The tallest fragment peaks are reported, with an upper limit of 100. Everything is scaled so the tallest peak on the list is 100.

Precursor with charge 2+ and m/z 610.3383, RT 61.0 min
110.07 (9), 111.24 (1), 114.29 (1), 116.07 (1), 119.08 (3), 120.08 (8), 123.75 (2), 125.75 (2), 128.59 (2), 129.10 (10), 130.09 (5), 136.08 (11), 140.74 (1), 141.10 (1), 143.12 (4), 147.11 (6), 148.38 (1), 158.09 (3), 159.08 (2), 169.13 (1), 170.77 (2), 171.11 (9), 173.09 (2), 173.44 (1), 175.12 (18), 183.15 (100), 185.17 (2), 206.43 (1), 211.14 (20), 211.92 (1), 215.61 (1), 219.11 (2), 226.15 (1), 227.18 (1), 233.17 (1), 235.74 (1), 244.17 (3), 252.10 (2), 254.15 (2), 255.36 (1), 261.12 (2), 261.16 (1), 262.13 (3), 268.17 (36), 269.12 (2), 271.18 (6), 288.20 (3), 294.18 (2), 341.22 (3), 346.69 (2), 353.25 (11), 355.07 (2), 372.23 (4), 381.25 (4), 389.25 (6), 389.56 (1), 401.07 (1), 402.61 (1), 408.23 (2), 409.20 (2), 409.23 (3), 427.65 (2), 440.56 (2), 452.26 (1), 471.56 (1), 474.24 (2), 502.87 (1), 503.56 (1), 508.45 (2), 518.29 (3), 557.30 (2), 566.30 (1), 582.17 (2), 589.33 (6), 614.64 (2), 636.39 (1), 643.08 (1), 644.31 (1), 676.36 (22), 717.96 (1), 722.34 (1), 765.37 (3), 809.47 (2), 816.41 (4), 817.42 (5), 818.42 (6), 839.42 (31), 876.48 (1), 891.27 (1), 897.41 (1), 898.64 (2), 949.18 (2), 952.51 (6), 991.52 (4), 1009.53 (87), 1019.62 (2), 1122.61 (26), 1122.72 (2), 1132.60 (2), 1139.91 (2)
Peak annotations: y(1) +R 175.12, y(2) +L 288.20, y(3) +T 389.25, y(4) +E 518.29, y(5) +A 589.33, y(6) +S 676.36, y(7) +Y 839.42, y(8) +L 952.51, y(9) +G 1009.53, y(10) +I 1122.61, b(2) +PI 211.14, b(3) +G 268.17, b(4) +L 381.25, y(1)-NH3 158.09, y(2)-NH3 271.18, y(3)-NH3 372.23, y(9)-H2O 991.52, a(2) 183.15, a(4) 353.25, internal-IG-CO 143.12, internal-SA 159.08, internal-IG 171.11, imm(Y) 136.08
Plausible peptides:
1. PIGLYSAETLR - 0.99
Molecular formula: C55H90N14O17; Calculated mass: 1218.6608 Da; Precursor error: +1.0 ppm; Intensity explained: 71%; Bond coverage: 10 of 10; Protein match: LIM domain-binding protein 3 (LDB3, O75112); Residues: 198-208; Organism: Homo sapiens; Neutral mass: 1218.662 Da

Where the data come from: The origin of the sample is Homo sapiens. The sample: clinical group: histologically normal; time: adult; material: heart; extract: basic reversed-phase peptide fractionation; method: basic reversed-phase fractionation, LTQ Orbitrap Elite; fraction: 21. Frag. method: HCD.